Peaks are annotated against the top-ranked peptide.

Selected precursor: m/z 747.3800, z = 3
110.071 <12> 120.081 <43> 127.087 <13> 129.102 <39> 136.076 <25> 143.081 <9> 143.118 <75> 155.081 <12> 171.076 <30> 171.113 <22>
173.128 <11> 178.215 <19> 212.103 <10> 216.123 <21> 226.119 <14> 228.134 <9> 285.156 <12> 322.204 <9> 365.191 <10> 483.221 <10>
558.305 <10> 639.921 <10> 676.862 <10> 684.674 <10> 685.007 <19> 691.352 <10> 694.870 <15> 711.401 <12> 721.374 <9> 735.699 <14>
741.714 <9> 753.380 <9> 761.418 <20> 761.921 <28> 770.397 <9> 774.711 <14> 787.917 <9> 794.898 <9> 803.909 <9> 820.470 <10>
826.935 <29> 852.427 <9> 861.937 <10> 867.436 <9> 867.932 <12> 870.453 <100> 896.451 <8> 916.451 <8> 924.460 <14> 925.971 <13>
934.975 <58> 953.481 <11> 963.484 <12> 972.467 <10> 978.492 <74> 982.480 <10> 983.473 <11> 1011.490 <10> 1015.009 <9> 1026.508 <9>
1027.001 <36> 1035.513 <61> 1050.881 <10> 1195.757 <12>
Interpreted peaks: [(820.47, "y7"), (761.42, "y13²⁺"), (826.94, "y14²⁺ +M"), (870.45, "y15²⁺ +S"), (934.98, "y16²⁺ +E"), (978.49, "y17²⁺ +S"), (1035.51, "y18²⁺ +N"), (171.11, "b2 +GL"), (285.16, "b3 +N"), (861.94, "y15-NH3²⁺"), (925.97, "y16-H2O²⁺"), (1026.51, "y18-H2O²⁺"), (1027.00, "y18-NH3²⁺"), (483.22, "b5-H2O"), (143.12, "a2"), (228.13, "internal LN"), (120.08, "Imm-F"), (761.92, "y13²⁺+i")]
Interpretation: GLNSESMTEETLKRAKEIGF (0.90)
Monoisotopic mass: 2239.1154 Da; Precursor mass error: +1.2 ppm; Matched intensity: 52%; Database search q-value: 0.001; Protein's organism: Homo sapiens; Order not fixed by the main ion series: G1-L2, T8-K13, R14-F20

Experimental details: Taxonomy: Homo sapiens. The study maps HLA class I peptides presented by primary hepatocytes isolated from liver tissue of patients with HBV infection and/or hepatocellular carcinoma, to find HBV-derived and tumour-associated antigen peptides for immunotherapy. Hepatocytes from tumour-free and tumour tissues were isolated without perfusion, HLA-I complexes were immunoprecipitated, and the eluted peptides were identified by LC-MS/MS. Protease digestion: not performed. The spectra come from Orbitrap Fusion Lumos, and fragmentation was by HCD.